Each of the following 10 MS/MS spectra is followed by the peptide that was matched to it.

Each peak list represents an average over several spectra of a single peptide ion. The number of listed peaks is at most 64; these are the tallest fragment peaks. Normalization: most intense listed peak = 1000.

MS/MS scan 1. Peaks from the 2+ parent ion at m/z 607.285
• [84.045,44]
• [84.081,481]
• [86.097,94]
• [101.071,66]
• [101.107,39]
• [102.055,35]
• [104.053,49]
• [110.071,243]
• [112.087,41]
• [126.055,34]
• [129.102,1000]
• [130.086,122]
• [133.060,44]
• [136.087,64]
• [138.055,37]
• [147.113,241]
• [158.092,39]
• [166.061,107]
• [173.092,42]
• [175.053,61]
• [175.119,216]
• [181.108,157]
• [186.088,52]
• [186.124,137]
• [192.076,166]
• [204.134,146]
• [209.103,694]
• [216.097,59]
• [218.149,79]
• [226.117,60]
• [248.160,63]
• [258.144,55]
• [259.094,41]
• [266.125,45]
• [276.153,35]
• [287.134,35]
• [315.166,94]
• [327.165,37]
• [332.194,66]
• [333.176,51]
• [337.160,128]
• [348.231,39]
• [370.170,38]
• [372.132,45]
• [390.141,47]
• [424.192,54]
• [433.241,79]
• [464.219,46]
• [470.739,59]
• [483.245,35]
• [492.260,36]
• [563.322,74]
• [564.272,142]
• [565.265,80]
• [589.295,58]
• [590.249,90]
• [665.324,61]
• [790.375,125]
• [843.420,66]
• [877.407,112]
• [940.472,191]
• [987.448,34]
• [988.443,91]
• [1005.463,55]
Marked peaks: y1 (147.113) | y2 (204.134) | y3 (333.176) | y4 (464.219) | y5 (565.265) | y7 (790.375) | y8 (877.407) | y9 (1005.463) | b2 (209.103) | b3 (337.160) | b4 (424.192) | y1-H2O (129.102) | y1-NH3 (130.086) | y2-H2O (186.124) | y3-H2O (315.166) | y9-H2O (987.448) | y9-NH3 (988.443) | a2 (181.108) | PQT internal (327.165) | imm E-H2O (84.045) | imm K-NH3 (84.081) | imm Q (101.071) | imm K (101.107) | imm E (102.055) | imm M (104.053) | imm H (110.071)
Proposed sequence: AHQSPQTMEGK
Conf.: near certain, 99%
Other contenders: none
Calculated monoisotopic mass: 1212.5557 Da
Share of listed intensity explained: 63%

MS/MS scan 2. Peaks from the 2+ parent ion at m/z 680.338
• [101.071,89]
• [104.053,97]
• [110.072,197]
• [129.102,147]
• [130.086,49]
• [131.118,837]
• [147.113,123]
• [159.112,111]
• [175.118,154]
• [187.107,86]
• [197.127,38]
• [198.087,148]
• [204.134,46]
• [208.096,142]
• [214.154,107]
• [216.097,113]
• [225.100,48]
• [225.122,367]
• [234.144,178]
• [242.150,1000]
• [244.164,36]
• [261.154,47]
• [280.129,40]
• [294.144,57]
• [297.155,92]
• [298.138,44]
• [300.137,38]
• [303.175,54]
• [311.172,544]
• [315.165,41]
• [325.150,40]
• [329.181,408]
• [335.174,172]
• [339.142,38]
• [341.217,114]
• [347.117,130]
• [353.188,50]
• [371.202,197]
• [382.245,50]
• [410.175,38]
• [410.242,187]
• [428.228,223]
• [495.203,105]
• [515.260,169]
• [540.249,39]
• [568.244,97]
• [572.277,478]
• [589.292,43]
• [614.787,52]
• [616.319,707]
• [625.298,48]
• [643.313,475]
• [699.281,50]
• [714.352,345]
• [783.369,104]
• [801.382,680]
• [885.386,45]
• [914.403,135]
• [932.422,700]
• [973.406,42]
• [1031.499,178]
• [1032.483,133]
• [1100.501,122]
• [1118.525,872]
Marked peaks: y1 (147.113) | y2 (234.144) | y3 (371.202) | y4 (428.228) | y5 (515.260) | y6 (572.277) | y7 (643.313) | y8 (714.352) | y9 (801.382) | y11 (1031.499) | y12 (1118.525) | b2 (242.150) | b3 (329.181) | y1-H2O (129.102) | y1-NH3 (130.086) | y3-H2O (353.188) | y7-H2O (625.298) | y9-H2O (783.369) | y10-H2O (914.403) | y12-H2O (1100.501) | y13-H2O 2+ (614.787) | b2-NH3 (225.122) | b3-H2O (311.172) | b4-H2O (410.242) | a2 (214.154) | SV-CO internal (159.112) | SV internal (187.107) | QS-H2O internal (198.087) | QS internal (216.097) | HS internal (225.100) | QSV-H2O internal (297.155) | QSV internal (315.165) | GSGH internal (339.142) | imm Q (101.071) | imm M (104.053) | imm H (110.072)
Proposed sequence: LQSVMSAAGSGHSK
Conf.: near certain, 99%
Other contenders: none
Calculated monoisotopic mass: 1358.6612 Da
Share of listed intensity explained: 67%

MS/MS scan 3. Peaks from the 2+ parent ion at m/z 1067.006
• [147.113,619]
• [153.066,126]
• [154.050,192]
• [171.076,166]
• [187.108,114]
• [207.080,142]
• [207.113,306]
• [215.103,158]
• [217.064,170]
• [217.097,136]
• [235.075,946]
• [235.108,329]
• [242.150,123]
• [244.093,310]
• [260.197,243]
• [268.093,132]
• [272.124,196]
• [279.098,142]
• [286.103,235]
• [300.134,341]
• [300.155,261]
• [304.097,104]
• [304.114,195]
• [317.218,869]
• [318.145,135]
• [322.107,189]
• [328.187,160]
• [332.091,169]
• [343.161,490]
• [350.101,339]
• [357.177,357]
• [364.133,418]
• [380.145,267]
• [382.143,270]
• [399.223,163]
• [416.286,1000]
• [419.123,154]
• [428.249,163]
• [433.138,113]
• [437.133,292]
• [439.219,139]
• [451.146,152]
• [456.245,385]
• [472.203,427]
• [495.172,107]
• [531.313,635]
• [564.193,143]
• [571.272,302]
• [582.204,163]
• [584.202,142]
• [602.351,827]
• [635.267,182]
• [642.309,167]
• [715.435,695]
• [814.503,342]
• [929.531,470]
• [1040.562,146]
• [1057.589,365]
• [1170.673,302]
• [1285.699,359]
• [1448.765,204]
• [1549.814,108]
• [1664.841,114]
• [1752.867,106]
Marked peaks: y1 (147.113) | y2 (260.197) | y3 (317.218) | y4 (416.286) | y5 (531.313) | y6 (602.351) | y7 (715.435) | y8 (814.503) | y9 (929.531) | y10 (1057.589) | y11 (1170.673) | y12 (1285.699) | y13 (1448.765) | y14 (1549.814) | y15 (1664.841) | b2 (235.108) | b3 (382.143) | b5 (584.202) | y10-NH3 (1040.562) | b2-H2O (217.097) | b3-CH4SO (318.145) | b3-H2O (364.133) | a2 (207.113) | DV-CO internal (187.108) | SM[+15.9949]-CO internal (207.080) | DV internal (215.103) | SM[+15.9949]-H2O internal (217.064) | SM[+15.9949] internal (235.075) | LQ internal (242.150) | QD internal (244.093) | DVG internal (272.124) | YD internal (279.098) | SDT-H2O internal (286.103) | LAD internal (300.155) | SM[+15.9949]S-H2O internal (304.097) | SDT internal (304.114) | SM[+15.9949]S internal (322.107) | DVL internal (328.187) | M[+15.9949]SD-H2O internal (332.091) | QDV internal (343.161) | M[+15.9949]SD internal (350.101) | DLQ internal (357.177) | DTY internal (380.145) | DVLA internal (399.223) | SM[+15.9949]SD internal (437.133) | M[+15.9949]SDT internal (451.146) | LQDV internal (456.245) | DLQD internal (472.203) | DTYD internal (495.172)
Proposed sequence: FSM[+15.9949]SDTYDLQDVLADVGIK
Conf.: near certain, 99%
Other contenders: none
Calculated monoisotopic mass: 2131.9984 Da
Share of listed intensity explained: 86%

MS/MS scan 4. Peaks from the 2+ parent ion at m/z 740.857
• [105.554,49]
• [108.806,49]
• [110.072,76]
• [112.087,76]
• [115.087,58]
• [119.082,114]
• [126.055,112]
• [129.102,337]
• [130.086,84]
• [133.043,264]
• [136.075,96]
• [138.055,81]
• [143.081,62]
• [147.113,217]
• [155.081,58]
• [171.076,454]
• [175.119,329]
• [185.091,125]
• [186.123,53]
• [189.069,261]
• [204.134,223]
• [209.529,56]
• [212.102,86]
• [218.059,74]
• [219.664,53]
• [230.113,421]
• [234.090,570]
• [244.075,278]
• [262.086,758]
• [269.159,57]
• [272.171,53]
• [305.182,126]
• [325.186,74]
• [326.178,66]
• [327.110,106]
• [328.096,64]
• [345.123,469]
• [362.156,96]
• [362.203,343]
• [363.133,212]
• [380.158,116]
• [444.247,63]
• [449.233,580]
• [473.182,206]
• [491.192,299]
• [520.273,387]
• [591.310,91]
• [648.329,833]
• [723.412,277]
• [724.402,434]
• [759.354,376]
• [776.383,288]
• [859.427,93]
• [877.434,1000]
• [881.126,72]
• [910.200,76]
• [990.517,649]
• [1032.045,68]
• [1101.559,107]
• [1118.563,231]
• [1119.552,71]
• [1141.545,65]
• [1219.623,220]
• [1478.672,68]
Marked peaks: y1 (147.113) | y2 (204.134) | y3 (305.182) | y4 (362.203) | y5 (449.233) | y6 (520.273) | y7 (591.310) | y8 (648.329) | y9 (776.383) | y10 (877.434) | y11 (990.517) | y13 (1219.623) | b2 (262.086) | b3 (363.133) | b4 (491.192) | y1-H2O (129.102) | y1-NH3 (130.086) | y2-H2O (186.123) | y9-NH3 (759.354) | y10-H2O (859.427) | y12-NH3 (1101.559) | b2-H2O (244.075) | b3-H2O (345.123) | b4-H2O (473.182) | a1 (133.043) | a2 (234.090) | AA-CO internal (115.087) | AA internal (143.081) | TQ-H2O internal (212.102) | TQ internal (230.113) | TTQL internal (444.247)
Proposed sequence: C[+57.0215]TTQLTQGAASGTGK
Conf.: near certain, 99%
Other contenders: none
Calculated monoisotopic mass: 1479.6988 Da
Share of listed intensity explained: 71%

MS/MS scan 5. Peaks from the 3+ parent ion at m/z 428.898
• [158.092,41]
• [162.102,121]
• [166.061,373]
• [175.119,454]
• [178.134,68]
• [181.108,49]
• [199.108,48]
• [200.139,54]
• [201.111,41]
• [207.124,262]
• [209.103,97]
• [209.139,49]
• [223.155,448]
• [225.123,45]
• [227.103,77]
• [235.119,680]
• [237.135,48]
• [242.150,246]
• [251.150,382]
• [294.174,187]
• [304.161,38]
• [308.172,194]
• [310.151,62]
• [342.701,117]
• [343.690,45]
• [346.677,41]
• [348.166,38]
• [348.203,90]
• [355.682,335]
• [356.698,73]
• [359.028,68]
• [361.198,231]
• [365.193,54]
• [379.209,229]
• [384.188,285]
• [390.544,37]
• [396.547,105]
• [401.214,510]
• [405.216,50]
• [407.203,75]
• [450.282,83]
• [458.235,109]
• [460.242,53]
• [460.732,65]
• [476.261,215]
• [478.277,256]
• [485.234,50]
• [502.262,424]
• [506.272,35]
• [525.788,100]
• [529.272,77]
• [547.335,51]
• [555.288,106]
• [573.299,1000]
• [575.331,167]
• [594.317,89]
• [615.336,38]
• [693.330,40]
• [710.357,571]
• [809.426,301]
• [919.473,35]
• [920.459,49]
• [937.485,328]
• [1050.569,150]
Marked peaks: y1 (175.119) | y2 (304.161) | y3 (401.214) | y3 2+ (201.111) | y4 (502.262) | y5 (573.299) | y6 (710.357) | y6 2+ (355.682) | y7 (809.426) | y7 2+ (405.216) | y8 (937.485) | y9 (1050.569) | y9 2+ (525.788) | y10 2+ (594.317) | y10 3+ (396.547) | b2 (235.119) | b3 (348.203) | b4 (476.261) | b5 (575.331) | b6 2+ (356.698) | y1-NH3 (158.092) | y3-NH3 (384.188) | y4-NH3 (485.234) | y5-H2O (555.288) | y6-NH3 (693.330) | y6-H2O 2+ (346.677) | y8-H2O (919.473) | y8-NH3 (920.459) | y8-H2O 2+ (460.242) | y8-NH3 2+ (460.732) | a2 (207.124) | a5 (547.335) | HA-CO internal (181.108) | TP internal (199.108) | HA internal (209.103) | VH-CO internal (209.139) | HL-CO internal (223.155) | PE internal (227.103) | VH internal (237.135) | LQ internal (242.150) | HL internal (251.150) | VHA internal (308.172) | HAT internal (310.151) | QVH internal (365.193) | HLQ internal (379.209) | HATP internal (407.203) | HLQV internal (478.277)
Proposed sequence: PHLQVHATPER
Conf.: near certain, 99%
Other contenders: none
Calculated monoisotopic mass: 1283.6735 Da
Share of listed intensity explained: 84%

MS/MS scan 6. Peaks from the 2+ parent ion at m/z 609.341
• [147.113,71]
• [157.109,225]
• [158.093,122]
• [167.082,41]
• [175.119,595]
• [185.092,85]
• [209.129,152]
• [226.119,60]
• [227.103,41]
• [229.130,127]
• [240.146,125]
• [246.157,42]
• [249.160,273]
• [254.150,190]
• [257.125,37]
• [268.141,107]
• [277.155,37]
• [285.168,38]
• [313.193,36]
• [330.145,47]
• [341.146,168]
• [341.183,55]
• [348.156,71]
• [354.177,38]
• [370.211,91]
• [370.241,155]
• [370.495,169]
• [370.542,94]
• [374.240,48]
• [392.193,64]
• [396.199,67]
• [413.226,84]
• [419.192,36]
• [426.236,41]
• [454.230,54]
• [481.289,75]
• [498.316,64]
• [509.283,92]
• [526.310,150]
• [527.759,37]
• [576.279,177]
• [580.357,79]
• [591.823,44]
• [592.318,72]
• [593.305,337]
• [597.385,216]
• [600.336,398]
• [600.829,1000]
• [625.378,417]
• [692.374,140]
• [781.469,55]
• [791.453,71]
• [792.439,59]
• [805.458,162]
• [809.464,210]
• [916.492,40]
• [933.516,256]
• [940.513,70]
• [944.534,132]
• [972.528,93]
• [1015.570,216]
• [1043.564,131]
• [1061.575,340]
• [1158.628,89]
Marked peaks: y1 (175.119) | y2 (246.157) | y5 (593.305) | y6 (692.374) | y7 (805.458) | y8 (933.516) | y9 (1061.575) | b2 (285.168) | b3 (413.226) | b4 (526.310) | b5 (625.378) | b5 2+ (313.193) | b7 (809.464) | b8 (972.528) | b9 (1043.564) | y1-H2O (157.109) | y1-NH3 (158.093) | y2-NH3 (229.130) | y3-NH3 (392.193) | y5-NH3 (576.279) | y8-NH3 (916.492) | b2-NH3 (268.141) | b3-NH3 (396.199) | b4-NH3 (509.283) | b7-H2O (791.453) | b7-NH3 (792.439) | a4 (498.316) | a5 (597.385) | a7 (781.469) | a8 (944.534) | a9 (1015.570) | precursor-H2O 2+ (600.336) | precursor-NH3 2+ (600.829) | PS-H2O internal (167.082) | PS internal (185.092) | QQ internal (257.125) | PSY-H2O internal (330.145) | PSY internal (348.156) | QQL internal (370.211) | PSYA internal (419.192)
Proposed sequence: RQQLVPSYAR
Conf.: near certain, 99%
Other contenders: none
Calculated monoisotopic mass: 1216.6677 Da
Share of listed intensity explained: 75%

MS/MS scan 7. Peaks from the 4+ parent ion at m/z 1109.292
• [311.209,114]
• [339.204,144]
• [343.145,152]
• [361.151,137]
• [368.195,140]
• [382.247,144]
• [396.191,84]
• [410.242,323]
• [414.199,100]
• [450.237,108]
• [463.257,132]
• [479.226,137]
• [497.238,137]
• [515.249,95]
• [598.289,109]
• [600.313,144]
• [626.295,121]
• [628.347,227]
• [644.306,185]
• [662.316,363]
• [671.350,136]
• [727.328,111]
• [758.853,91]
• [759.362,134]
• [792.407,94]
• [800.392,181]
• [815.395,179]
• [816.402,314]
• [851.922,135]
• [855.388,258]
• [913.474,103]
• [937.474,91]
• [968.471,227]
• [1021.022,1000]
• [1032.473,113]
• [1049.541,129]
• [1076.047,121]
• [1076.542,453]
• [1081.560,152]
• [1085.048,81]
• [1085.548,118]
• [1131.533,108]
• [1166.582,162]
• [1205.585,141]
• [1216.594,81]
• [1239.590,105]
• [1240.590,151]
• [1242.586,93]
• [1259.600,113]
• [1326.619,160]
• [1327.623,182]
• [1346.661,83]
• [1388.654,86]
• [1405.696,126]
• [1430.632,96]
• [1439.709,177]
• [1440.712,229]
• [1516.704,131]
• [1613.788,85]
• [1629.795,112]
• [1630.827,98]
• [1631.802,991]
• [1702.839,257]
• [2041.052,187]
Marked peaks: y5 (463.257) | y6 (600.313) | y7 (671.350) | y8 (800.392) | y9 (913.474) | y10 (1076.542) | y11 (1205.585) | y13 (1405.696) | y15 (1631.802) | y15 2+ (816.402) | y16 (1702.839) | y16 2+ (851.922) | y20 (2041.052) | y20 2+ (1021.022) | y21 2+ (1085.048) | y22 2+ (1166.582) | y25 2+ (1346.661) | b4 (414.199) | b5 (515.249) | b6 (662.316) | b7 (759.362) | b10 (1032.473) | b11 (1131.533) | b12 (1259.600) | b13 (1388.654) | b14 (1516.704) | b15 (1629.795) | y15-H2O (1613.788) | y21-H2O 2+ (1076.047) | b4-H2O (396.191) | b5-H2O (497.238) | b6-H2O (644.306) | b12-NH3 (1242.586) | PAGL internal (339.204) | IC[+57.0215]S-H2O internal (343.145) | IC[+57.0215]S internal (361.151) | PAGLA internal (410.242) | PSGEVQ internal (598.289) | y21 2+ iso1 (1085.548)
Proposed sequence: EQGVTFPSGEVQEQLIC[+57.0215]SLYQPAGLAPESLEYIEAHGTGTK
Conf.: near certain, 99%
Other contenders: none
Calculated monoisotopic mass: 4433.1373 Da
Share of listed intensity explained: 68%

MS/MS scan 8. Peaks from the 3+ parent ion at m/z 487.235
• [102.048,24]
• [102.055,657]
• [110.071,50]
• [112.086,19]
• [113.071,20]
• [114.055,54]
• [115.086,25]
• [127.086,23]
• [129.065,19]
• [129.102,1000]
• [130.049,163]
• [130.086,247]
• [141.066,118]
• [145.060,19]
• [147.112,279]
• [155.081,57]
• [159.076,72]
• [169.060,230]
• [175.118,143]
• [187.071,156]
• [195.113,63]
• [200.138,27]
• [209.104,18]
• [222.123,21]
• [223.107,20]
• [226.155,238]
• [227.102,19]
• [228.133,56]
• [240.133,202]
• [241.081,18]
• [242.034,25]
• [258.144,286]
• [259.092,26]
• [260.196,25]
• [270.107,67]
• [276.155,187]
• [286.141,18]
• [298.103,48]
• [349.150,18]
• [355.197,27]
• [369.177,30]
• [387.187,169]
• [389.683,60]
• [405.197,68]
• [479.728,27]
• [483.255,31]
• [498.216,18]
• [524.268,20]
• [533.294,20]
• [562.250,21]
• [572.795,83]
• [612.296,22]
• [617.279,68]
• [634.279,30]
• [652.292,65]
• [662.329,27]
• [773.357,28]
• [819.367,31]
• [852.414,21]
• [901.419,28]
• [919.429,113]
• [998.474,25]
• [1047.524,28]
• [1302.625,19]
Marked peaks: y1 (147.112) | y2 (276.155) | y3 (405.197) | y4 (533.294) | y5 (662.329) | y7 (919.429) | y8 (1047.524) | y8 2+ (524.268) | y9 2+ (572.795) | b2 (187.071) | y1-H2O (129.102) | y1-NH3 (130.086) | y2-H2O (258.144) | y3-H2O (387.187) | y7-H2O (901.419) | b2-H2O (169.060) | b3-H2O (298.103) | b6-H2O (652.292) | a1 (102.055) | a2 (159.076) | PK internal (226.155) | EP internal (227.102) | EE-H2O internal (241.081) | EE internal (259.092) | EPK internal (355.197) | PKEQ internal (483.255) | PKEQE internal (612.296)
Proposed sequence: EGEPKEQEKEEK
Conf.: near certain, 99%
Other contenders: none
Calculated monoisotopic mass: 1458.6838 Da
Share of listed intensity explained: 71%

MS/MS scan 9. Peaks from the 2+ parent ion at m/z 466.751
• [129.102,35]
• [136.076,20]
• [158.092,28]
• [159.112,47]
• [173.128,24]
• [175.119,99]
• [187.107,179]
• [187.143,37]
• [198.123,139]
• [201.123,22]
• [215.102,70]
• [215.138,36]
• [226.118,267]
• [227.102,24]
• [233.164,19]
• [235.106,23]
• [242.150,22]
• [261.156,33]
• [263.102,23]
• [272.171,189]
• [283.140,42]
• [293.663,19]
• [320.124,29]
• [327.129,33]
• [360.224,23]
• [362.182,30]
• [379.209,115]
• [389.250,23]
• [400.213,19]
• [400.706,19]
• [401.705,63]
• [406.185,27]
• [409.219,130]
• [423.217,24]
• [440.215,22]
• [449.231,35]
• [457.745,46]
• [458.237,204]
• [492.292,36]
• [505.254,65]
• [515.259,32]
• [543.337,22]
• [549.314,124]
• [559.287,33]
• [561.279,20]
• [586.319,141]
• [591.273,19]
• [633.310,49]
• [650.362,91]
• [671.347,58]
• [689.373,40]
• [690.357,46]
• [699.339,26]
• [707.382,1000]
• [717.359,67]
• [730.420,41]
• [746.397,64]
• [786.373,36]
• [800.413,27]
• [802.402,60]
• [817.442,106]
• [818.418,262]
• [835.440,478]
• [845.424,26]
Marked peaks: y1 (175.119) | y3 (379.209) | y4 (492.292) | y5 (549.314) | y6 (650.362) | y7 (707.382) | y8 (835.440) | b2 (226.118) | b3 (283.140) | y1-NH3 (158.092) | y3-NH3 (362.182) | y7-H2O (689.373) | y7-NH3 (690.357) | y8-NH3 (818.418) | y8-H2O 2+ (409.219) | a2 (198.123) | precursor-H2O 2+ (457.745) | precursor-NH3 2+ (458.237)
Proposed sequence: PQGTGLGFR
Conf.: near certain, 99%
Other contenders: none
Calculated monoisotopic mass: 931.4876 Da
Share of listed intensity explained: 61%

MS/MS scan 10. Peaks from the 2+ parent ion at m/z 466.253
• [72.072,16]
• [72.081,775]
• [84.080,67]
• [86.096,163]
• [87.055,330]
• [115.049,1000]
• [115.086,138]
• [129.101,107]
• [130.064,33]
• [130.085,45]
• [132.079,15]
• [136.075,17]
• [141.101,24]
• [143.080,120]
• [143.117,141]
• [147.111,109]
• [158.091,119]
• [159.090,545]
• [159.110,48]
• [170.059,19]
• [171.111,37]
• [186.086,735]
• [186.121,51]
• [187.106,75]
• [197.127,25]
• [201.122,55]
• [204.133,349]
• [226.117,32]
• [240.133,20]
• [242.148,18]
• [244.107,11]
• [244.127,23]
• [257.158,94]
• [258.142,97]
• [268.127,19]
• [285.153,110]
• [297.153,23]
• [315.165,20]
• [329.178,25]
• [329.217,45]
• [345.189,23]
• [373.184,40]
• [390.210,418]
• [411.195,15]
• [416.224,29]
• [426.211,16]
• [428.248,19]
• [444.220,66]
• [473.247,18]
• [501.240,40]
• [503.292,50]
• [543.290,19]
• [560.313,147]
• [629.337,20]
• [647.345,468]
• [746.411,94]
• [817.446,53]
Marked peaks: y1 (147.111) | y4 (560.313) | y5 (647.345) | y6 (746.411) | y7 (817.446) | b2 (186.086) | b3 (285.153) | y1-H2O (129.101) | y1-NH3 (130.085) | y2-NH3 (258.142) | y4-NH3 (543.290) | y5-H2O (629.337) | b3-NH3 (268.127) | a1 (87.055) | a2 (158.091) | a3 (257.158) | AV-CO internal (143.117) | VS-CO internal (159.110) | AV internal (171.111) | VS internal (187.106) | VSW internal (373.184) | AVSW internal (444.220) | SWVQ internal (501.240) | imm V (72.081) | imm K-NH3 (84.080) | imm W (159.090)
Proposed sequence: NAVSWVQK
Conf.: near certain, 99%
Other contenders: none
Calculated monoisotopic mass: 930.4923 Da
Share of listed intensity explained: 61%

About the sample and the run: Taxonomy: Mus musculus. The data were collected using HCD fragmentation.